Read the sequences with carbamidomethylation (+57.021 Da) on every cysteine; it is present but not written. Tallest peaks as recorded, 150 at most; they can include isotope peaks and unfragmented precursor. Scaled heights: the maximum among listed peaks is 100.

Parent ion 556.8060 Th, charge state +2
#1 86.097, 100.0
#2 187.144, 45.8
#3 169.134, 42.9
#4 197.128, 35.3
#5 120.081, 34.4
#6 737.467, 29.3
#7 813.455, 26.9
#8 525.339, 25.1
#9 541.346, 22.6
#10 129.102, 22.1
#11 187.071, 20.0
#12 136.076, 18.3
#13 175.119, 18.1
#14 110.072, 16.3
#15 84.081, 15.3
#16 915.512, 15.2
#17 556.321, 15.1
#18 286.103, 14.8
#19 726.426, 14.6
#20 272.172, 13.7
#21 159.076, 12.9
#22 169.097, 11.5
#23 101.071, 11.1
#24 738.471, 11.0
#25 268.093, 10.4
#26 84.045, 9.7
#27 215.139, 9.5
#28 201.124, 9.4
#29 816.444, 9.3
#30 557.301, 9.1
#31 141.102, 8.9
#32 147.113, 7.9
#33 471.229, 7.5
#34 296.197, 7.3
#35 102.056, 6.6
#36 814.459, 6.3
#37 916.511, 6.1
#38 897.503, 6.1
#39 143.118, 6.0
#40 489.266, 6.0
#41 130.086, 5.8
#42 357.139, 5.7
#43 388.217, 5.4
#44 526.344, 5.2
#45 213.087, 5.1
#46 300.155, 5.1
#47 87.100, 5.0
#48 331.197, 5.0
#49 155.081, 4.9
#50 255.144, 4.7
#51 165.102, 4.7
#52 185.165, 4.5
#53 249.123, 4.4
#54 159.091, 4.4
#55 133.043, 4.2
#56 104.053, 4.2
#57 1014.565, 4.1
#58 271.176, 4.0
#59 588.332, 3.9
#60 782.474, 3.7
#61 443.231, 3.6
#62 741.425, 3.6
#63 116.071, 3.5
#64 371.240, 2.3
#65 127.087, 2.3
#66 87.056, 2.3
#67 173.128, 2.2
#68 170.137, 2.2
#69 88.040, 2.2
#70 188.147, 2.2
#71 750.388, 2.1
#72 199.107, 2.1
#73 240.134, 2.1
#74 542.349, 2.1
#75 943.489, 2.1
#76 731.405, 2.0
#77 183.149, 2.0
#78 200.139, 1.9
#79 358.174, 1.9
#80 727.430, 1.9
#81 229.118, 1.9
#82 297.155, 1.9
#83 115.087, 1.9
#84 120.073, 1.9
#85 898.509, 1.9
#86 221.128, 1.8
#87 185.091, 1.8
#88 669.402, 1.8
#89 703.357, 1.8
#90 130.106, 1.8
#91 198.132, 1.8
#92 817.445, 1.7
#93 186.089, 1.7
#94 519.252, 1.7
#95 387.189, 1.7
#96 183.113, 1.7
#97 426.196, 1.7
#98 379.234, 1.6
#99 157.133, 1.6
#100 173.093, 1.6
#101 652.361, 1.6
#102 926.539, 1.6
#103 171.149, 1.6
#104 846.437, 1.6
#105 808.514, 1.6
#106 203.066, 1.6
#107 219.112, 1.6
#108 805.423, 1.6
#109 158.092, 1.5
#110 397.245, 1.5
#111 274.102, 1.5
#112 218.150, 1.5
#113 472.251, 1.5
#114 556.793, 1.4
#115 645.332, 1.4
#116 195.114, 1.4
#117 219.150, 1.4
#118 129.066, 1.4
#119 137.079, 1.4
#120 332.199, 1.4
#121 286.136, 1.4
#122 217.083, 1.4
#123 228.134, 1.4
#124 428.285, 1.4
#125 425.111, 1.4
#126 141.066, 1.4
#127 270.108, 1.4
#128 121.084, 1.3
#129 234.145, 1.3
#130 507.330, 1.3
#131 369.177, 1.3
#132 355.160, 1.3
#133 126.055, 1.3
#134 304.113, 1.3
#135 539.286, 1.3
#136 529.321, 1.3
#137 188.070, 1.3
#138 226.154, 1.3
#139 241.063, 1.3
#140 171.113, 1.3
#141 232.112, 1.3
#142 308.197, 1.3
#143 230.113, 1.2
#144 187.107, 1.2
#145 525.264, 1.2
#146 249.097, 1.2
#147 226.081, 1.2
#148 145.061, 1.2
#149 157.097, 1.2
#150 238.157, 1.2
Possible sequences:
- DALSGQGLVPR (0.99)
Mods: none
Formula: C47H81N15O16
Error: -1.0 ppm
Bond coverage: 8 of 10
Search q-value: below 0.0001
Source protein: Ferredoxin-related protein (MXAN_2724, Q1D8T2)
Protein positions: 21-31
Measured neutral mass: 1111.597 Da
Residues whose order the peaks leave open: D1-A2, G7-L8
Marked peaks: y1 = 175.12 | y2 = 272.17 | y3 = 371.24 | y5 = 541.35 | y5++ = 271.18 | y6 = 669.40 | y7 = 726.43 | y8 = 813.46 | y9 = 926.54 | b2 = 187.07 | b3 = 300.16 | b4 = 387.19 | y1-NH3 = 158.09 | y2-NH3 = 255.14 | b4-H2O = 369.18 | b5-H2O = 426.20 | a1 = 88.04 | a2 = 159.08 | immonium Q-NH3 = 84.05 | immonium L/I = 86.10 | immonium Q = 101.07 | immonium L/I iso1 = 87.10 | y5 iso1 = 542.35 | y7 iso1 = 727.43 | y8 iso1 = 814.46
Another precursor seems to contribute: TLDGTVPPLAK/2 at m/z 556.32, with y1 = 147.11 | b2 = 215.14 | y2 = 218.15 | y4 = 428.29 | y5 = 525.34 | y8 = 782.47 | y9 = 897.50

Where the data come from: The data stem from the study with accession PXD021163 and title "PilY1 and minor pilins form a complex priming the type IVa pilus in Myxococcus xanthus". In terms of species, the sample is from Myxococcus xanthus DK 1622. Proteins were proteolysed with trypsin. Instrument | Q Exactive.